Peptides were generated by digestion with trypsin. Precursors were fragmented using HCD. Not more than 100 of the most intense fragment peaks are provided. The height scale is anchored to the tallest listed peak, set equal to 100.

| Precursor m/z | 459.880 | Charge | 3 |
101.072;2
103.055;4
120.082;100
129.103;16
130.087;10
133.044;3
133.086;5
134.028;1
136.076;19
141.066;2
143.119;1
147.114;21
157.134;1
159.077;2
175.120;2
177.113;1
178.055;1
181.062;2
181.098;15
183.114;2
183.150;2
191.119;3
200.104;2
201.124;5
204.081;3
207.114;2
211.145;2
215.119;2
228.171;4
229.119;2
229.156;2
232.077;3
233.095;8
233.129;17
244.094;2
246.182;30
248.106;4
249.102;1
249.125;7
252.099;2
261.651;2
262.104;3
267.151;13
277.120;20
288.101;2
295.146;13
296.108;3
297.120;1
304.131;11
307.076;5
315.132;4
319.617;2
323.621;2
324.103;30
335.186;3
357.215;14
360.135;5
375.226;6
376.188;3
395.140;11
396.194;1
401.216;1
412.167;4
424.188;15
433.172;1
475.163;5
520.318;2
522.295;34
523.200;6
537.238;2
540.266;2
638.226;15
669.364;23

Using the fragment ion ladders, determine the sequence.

The precursor, m/z 459.880 with charge state 3+, has neutral mass 1376.618 Da.

Here is the y series, read from the C-terminus and starting from water plus a proton (19.018):
y1 147.114: +128.096 = K
y2 246.182: +99.068 = V
y3 375.226: +129.044 = possibly E
y4 522.295: +147.069 = F
y5 669.364: +147.069 = F
From the last y ion up to MH+: 708.26 = unidentified residues

b ladder, read from the N-terminal end, beginning with a proton (1.007):
b2 324.103: +323.096 = a gap that could be C(+57.02) + Y
b3 395.140: +71.037 = A
b4 523.200: +128.060 = Q
b5 638.226: +115.026 = D

From b 638.226, y 669.364 and the neutral mass: 71.04 = A

Partial sequence: <gap 323.096>AQDAFF<gap 129.044>VK.

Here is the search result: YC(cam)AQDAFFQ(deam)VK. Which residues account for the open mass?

323.096: YC(cam), 323.094 by calculation
129.044: Q(deam), 129.043 by calculation
Its calculated mass is 1376.607 Da, and the precursor gives 1376.618.

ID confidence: confident
Peak annotations: 120.082: Imm-F; 522.295: y4; 246.182: y2; 324.103: b2; 669.364: y5; 147.114: y1; 277.120: internal-FQ(deam); 136.076: Imm-Y; 129.103: y1-H2O; 638.226: b5; 424.188: internal-FFQ(deam); 357.215: y3-H2O; 267.151: internal-FF-CO; 295.146: internal-FF; 395.140: b3; 130.087: y1-NH3; 249.125: internal-FQ(deam)-CO; 523.200: b4; 375.226: y3; 475.163: internal-C(cam)AQD; 201.124: internal-Q(deam)V-CO; 360.135: internal-C(cam)AQ; 315.132: internal-AQD; 228.171: y2-H2O; 232.077: internal-C(cam)A; 335.186: y5++; 204.081: internal-C(cam)A-CO; 133.044: Imm-C(cam); 376.188: internal-FQ(deam)V; 296.108: a2; 244.094: internal-QD; 229.119: internal-Q(deam)V; 229.156: y2-NH3; 261.651: y4++; 101.072: Imm-Q; 200.104: internal-AQ